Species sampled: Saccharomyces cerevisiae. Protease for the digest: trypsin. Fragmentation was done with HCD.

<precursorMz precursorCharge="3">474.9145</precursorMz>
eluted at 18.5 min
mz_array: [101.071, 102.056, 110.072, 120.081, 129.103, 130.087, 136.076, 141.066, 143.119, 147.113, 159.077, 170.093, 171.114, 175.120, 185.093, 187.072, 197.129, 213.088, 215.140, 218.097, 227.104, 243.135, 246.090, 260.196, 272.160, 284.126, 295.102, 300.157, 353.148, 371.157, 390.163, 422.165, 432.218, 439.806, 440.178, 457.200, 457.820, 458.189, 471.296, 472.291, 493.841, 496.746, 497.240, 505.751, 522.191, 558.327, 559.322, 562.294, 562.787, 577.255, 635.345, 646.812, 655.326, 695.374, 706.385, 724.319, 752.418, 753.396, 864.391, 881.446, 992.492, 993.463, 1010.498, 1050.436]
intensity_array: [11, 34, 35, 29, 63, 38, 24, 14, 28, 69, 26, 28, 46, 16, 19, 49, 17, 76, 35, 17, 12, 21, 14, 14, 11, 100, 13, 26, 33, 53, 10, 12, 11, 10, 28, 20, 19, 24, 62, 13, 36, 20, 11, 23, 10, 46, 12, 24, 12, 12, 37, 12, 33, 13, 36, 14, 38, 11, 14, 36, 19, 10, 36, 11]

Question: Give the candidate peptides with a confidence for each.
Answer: LGEIEEGHSPNIK
Assignment confidence: high, 99%

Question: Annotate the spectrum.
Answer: 102.056 = imm(E), 110.072 = imm(H), 129.103 = y1-H2O, 130.087 = y1-NH3, 143.119 = a2, 147.113 = y1, 171.114 = b2, 260.196 = y2, 272.160 = a3, 300.157 = b3, 471.296 = y4, 496.746 = y9-H2O²⁺, 497.240 = y9-NH3²⁺, 505.751 = y9²⁺, 558.327 = y5, 562.294 = y10²⁺, 646.812 = y12-NH3²⁺, 655.326 = y12²⁺, 881.446 = y8, 992.492 = y9-H2O, 993.463 = y9-NH3, 1010.498 = y9

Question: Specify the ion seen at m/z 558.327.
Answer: m/z 558.327, ion y5, the last 5 residues (SPNIK), charge 1+.

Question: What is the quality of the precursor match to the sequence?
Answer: Using the theoretical m/z of 474.9123, one obtains an error of +4.6 ppm.

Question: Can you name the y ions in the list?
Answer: y1, y2, y4, y5, y8, y9, y10 and y12.

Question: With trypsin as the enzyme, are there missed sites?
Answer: None.